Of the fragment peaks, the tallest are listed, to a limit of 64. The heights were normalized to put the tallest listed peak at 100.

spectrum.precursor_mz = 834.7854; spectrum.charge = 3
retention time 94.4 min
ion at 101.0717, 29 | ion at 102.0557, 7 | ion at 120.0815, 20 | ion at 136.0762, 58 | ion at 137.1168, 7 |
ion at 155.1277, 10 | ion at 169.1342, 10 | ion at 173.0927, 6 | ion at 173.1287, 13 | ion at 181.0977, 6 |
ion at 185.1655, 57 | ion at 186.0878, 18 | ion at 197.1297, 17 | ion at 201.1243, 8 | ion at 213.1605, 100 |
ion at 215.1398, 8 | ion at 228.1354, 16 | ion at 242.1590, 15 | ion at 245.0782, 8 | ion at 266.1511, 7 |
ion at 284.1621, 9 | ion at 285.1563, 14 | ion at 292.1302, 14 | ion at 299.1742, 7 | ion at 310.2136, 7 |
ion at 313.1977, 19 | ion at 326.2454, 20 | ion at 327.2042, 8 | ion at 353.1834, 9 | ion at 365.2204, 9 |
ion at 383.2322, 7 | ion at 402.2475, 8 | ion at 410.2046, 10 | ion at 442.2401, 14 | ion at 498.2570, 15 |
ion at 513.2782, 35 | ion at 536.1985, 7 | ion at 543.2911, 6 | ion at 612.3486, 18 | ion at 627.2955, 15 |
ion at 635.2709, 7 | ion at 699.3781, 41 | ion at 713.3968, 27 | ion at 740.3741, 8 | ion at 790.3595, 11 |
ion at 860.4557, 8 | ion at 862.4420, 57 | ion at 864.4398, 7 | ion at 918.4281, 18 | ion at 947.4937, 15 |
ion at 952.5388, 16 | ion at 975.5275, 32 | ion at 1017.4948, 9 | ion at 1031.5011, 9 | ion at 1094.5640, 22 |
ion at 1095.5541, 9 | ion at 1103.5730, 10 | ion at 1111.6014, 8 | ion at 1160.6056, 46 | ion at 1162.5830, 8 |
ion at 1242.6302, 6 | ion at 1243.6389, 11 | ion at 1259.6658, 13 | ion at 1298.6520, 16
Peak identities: b2 at 213.1605, Y immonium at 136.0762, y8 at 862.4420, a2 at 185.1655, y11 at 1160.6056, y7 at 699.3781, y5 at 513.2782, y9 at 975.5275, Q immonium at 101.0717, b3 at 326.2454, y3 at 313.1977, y6 at 612.3486, internal-GQ at 186.0878, internal-PV at 197.1297, internal-QV at 228.1354, b9 at 952.5388, y2 at 242.1590, internal-PVSVD at 498.2570, internal-YQ at 292.1302, y4 at 442.2401, internal-QVG at 285.1563, y12 at 1259.6658, internal-PV-28 at 169.1342, y1 at 155.1277, internal-PVS at 284.1621, internal-DE at 245.0782, y1-18 at 137.1168, internal-DEYQ at 536.1985, E immonium at 102.0557, internal-LPV at 310.2136, internal-PVS-18 at 266.1511, internal-GQL at 299.1742, internal-PVSV at 383.2322, y10-18(2+) at 543.2911
Hits:
1) VILPVSVDEYQVGQLYSVAEASK[Label:13C(6)15N(2)] (0.99)
Modified residues: a heavy SILAC label on K23; Monoisotopic mass: 2501.3145 Da; Error: +7.9 ppm; Intensity explained: 70%; Backbone bonds with an ion: 14 of 22; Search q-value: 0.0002; Protein: Phosphatidylinositol transfer protein alpha isoform (PITPNA, Q00169); Position in protein: 9-31; Precursor neutral mass: 2501.334 Da

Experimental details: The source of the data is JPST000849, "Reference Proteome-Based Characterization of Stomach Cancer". Origin (species): Homo sapiens. Peptides were produced with trypsin as the protease. Acquisition details: instrument Q Exactive, fragmentation HCD.